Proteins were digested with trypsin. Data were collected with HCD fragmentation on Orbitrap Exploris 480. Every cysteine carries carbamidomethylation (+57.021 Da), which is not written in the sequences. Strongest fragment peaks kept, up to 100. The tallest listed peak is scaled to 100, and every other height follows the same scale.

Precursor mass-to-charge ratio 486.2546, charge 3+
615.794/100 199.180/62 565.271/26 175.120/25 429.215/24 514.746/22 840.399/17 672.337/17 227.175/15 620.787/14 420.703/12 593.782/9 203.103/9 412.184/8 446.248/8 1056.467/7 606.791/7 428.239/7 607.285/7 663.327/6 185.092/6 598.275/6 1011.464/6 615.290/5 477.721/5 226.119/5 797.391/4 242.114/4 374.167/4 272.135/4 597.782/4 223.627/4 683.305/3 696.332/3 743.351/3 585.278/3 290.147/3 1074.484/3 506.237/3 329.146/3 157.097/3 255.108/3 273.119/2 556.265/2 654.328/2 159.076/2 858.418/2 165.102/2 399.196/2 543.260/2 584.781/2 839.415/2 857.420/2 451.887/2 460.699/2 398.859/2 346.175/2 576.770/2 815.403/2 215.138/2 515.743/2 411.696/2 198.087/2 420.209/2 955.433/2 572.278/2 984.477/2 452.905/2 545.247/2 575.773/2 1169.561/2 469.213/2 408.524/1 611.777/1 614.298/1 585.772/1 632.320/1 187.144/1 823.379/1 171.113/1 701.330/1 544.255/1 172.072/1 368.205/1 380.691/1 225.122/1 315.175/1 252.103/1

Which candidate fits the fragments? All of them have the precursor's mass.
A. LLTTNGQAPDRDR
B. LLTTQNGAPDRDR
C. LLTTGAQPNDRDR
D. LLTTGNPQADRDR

(D)

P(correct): 0.99
What each peak is:
175.120 → y1
290.147 → y2
446.248 → y3
223.627 → y3(2+)
632.320 → y5
380.691 → y6(2+)
857.420 → y7
429.215 → y7(2+)
514.746 → y9(2+)
565.271 → y10(2+)
615.794 → y11(2+)
672.337 → y12(2+)
227.175 → b2
272.135 → y2-H2O
273.119 → y2-NH3
428.239 → y3-H2O
543.260 → y4-H2O
544.255 → y4-NH3
614.298 → y5-H2O
615.290 → y5-NH3
743.351 → y6-NH3
839.415 → y7-H2O
840.399 → y7-NH3
420.209 → y7-H2O(2+)
420.703 → y7-NH3(2+)
477.721 → y8-NH3(2+)
1011.464 → y9-NH3
506.237 → y9-NH3(2+)
556.265 → y10-H2O(2+)
606.791 → y11-H2O(2+)
607.285 → y11-NH3(2+)
663.327 → y12-H2O(2+)
199.180 → a2
159.076 → int. TG
172.072 → int. GN
185.092 → int. TT-H2O
187.144 → int. LT-CO
203.103 → int. TT
215.138 → int. LT
226.119 → int. PQ
374.167 → int. TTGN
412.184 → int. PQAD
858.418 → y7 13C